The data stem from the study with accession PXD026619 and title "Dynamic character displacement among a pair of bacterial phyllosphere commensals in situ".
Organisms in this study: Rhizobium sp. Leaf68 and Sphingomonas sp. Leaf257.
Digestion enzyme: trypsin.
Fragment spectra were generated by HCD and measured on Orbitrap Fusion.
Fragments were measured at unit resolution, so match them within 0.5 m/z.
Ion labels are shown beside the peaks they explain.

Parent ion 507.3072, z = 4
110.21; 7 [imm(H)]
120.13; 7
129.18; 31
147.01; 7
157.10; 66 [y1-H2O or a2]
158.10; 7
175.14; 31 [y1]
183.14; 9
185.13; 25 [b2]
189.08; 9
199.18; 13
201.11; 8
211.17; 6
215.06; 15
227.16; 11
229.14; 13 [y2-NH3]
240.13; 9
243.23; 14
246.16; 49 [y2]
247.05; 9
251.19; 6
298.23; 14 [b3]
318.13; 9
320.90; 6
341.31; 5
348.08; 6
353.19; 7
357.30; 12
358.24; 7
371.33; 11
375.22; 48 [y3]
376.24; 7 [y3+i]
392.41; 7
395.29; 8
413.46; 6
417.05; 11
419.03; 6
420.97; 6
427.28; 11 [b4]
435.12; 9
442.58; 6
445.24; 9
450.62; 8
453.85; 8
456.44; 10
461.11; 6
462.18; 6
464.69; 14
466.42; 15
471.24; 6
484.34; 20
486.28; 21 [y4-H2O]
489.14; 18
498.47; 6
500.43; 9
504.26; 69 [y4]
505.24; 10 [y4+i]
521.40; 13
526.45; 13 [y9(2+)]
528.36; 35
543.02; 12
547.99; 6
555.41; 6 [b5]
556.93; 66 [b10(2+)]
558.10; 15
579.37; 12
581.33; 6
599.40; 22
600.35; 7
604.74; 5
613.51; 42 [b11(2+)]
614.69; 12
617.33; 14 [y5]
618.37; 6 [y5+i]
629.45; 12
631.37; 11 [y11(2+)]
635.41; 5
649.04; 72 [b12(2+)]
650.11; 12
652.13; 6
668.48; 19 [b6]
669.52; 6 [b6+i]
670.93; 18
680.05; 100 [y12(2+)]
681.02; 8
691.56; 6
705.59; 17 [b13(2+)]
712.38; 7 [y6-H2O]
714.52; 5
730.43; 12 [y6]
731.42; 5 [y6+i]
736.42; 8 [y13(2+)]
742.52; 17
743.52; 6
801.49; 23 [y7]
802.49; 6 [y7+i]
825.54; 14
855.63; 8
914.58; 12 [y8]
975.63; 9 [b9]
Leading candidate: AILEKLPPLHLALLEEAR 99%
Molecular formula: C94H160N24O25
Calculated monoisotopic mass: 2025.1986 Da
Explained intensity: 55%
Bond coverage: 15 of 17
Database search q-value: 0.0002
Observed mass: 2025.200 Da